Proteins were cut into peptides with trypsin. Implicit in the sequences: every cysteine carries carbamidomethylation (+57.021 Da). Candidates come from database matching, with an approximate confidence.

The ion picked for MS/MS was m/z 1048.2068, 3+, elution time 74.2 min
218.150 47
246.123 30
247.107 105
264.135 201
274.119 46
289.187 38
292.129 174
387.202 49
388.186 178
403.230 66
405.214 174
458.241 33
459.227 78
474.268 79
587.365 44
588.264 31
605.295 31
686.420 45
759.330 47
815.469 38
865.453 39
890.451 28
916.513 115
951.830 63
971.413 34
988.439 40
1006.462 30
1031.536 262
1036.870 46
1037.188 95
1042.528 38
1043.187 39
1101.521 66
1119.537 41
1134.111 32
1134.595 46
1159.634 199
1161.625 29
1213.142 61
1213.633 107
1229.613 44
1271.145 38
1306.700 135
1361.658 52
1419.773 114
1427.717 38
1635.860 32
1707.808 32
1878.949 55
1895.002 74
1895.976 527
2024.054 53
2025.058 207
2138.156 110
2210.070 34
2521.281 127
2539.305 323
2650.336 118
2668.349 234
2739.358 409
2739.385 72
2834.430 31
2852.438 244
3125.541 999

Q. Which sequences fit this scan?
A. {"QYLAENGTEIKPYTDLFKDTEVLANAAK": "confident, 99%"}

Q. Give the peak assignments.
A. 218.150 [y2], 264.135 [a2], 274.119 [b2-H2O], 289.187 [y3], 292.129 [b2], 387.202 [b3-H2O], 388.186 [b3-NH3], 403.230 [y4], 405.214 [b3], 458.241 [b4-H2O], 459.227 [b4-NH3], 474.268 [y5], 588.264 [b5-NH3], 605.295 [b5], 686.420 [y7], 759.330 [b7-NH3], 815.469 [y8], 916.513 [y9], 988.439 [b9-H2O], 1031.536 [y10], 1042.528 [precursor-NH3+++], 1101.521 [b10-H2O], 1119.537 [b10], 1159.634 [y11], 1229.613 [b11-H2O], 1306.700 [y12], 1419.773 [y13], 1427.717 [b25++], 1635.860 [y15], 1878.949 [y17-NH3], 1895.976 [y17], 2024.054 [y18], 2210.070 [b19-NH3], 2521.281 [y23-NH3], 2650.336 [y24-NH3], 2834.430 [y26-NH3]

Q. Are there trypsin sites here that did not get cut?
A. 1 altogether: after K18.